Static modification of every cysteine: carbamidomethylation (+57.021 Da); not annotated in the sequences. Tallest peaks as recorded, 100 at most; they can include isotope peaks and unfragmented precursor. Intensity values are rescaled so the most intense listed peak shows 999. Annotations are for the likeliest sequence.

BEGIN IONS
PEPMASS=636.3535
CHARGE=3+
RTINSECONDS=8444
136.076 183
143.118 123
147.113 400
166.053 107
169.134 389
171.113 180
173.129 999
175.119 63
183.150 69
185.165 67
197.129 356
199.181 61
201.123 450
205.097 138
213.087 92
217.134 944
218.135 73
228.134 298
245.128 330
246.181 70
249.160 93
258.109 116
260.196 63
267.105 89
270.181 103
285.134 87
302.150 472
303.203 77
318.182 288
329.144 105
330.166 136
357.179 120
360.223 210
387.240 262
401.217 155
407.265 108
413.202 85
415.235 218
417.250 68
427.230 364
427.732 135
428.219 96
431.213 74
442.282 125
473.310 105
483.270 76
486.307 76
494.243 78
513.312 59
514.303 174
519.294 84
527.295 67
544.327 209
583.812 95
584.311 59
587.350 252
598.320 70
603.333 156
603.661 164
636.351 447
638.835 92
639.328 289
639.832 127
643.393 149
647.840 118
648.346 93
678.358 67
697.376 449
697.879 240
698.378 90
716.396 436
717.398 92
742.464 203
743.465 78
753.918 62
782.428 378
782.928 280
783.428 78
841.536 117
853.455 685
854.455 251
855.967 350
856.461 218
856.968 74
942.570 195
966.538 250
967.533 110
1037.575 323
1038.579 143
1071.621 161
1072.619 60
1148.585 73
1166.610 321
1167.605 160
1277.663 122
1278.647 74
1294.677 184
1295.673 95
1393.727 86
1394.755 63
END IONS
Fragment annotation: 147.113 y(1), 246.181 y(2), 303.203 y(3), 360.223 y(4), 473.310 y(5), 587.350 y(6), 716.396 y(7), 853.455 y(8), 427.230 y(8)++, 966.538 y(9), 1037.575 y(10), 519.294 y(10)++, 1166.610 y(11), 583.812 y(11)++, 1294.677 y(12), 647.840 y(12)++, 697.376 y(13)++, 753.918 y(14)++, 782.428 y(15)++, 855.967 y(16)++, 603.333 y(17)+++, 197.129 b(2), 401.217 b(4), 514.303 b(5), 638.835 y(12)-H2O++, 639.328 y(12)-NH3++, 169.134 a(2), 486.307 a(5), 636.351 parent+++, 143.118 internal-GI-CO, 171.113 internal-GI, 205.097 internal-FG, 217.134 internal-PF-CO, 228.134 internal-VQ, 245.128 internal-PF, 258.109 internal-QE, 270.181 internal-GIV, 302.150 internal-PFG, 318.182 internal-FGI, 329.144 internal-QEA, 357.179 internal-VQE, 415.235 internal-PFGI, 417.250 internal-FGIV, 218.135 internal-PF-CO M+1, 427.732 y(8)++ M+1, 584.311 y(11)++ M+1, 639.832 y(12)-NH3++ M+1, 648.346 y(12)++ M+1, 697.879 y(13)++ M+1, 698.378 y(13)++ M+2, 717.398 y(7) M+1, 782.928 y(15)++ M+1, 783.428 y(15)++ M+2, 854.455 y(8) M+1, 856.461 y(16)++ M+1, 856.968 y(16)++ M+2, 967.533 y(9) M+1, 1038.579 y(10) M+1, 1167.605 y(11) M+1, 1295.673 y(12) M+1
Best hit: VPFGIVQEAIHENLGGVK
Assignment confidence: confident
Monoisotopic mass: 1906.0312 Da
Mass error: +3.9 ppm
Explained intensity: 71%
Bond coverage: 17 of 17
Organism: Caenorhabditis elegans
Observed mass: 1906.039 Da
Order not shown by the fragments: none

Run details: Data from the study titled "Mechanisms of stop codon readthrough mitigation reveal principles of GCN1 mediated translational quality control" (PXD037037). Species in the dataset: Caenorhabditis elegans and Homo sapiens. Peptides were produced with trypsin as the protease. Fragmentation: HCD; instrument: Q Exactive HF.